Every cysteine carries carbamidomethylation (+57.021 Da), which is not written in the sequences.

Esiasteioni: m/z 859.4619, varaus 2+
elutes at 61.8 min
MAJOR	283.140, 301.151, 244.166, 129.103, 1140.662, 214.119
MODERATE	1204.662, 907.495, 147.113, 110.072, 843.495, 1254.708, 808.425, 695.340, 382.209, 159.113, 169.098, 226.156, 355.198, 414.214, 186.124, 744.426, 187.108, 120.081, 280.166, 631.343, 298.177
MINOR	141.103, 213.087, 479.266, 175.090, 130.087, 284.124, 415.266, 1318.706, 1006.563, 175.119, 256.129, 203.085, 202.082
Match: VNSVNPTVVLTDM(ox)GKK
Confidence: secure
Mods: oxidation on M13
Theoretical neutral mass: 1716.9080 Da
Mass error: +0.7 ppm
Share of listed intensity explained: 77%
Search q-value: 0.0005
Organism: Mus musculus
Measured neutral mass: 1716.909 Da
Residues the ladder does not order: V1-N2, P6-T7, T11-D12, M13-K15
Identified fragments: 129.103 y1-H2O | 130.087 y1-NH3 | 147.113 y1 | 159.113 internal-SV-CO | 169.098 internal-SV-H2O | 186.124 a2 | 187.108 internal-SV | 202.082 internal-NS | 214.119 b2 | 280.166 internal-PTV-H2O | 283.140 b3-H2O | 284.124 b3-NH3 | 298.177 internal-PTV | 301.151 b3 | 382.209 b4-H2O | 415.266 y4-CH4SO | 479.266 y4 | 631.343 y6-CH4SO | 695.340 y6 | 744.426 y7-CH4SO | 808.425 y7 | 843.495 y8-CH4SO | 907.495 y8 | 1006.563 y9 | 1140.662 y11-CH4SO | 1204.662 y11 | 1254.708 y12-CH4SO | 1318.706 y12

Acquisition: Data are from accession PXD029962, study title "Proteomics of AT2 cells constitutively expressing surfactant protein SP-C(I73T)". Sampled organism(s): Mus musculus. Conditions of this sample: strain: C57BL/6J; material: isolated lung alveolar type 2 cells; genotype: Sftpc I73T knock-in with Emc3 deletion in AT2 cells (I73T/CreERT;Emc3 flox/flox). The digest was prepared with trypsin. Peptides were fragmented with HCD and the spectra were recorded on Q Exactive HF.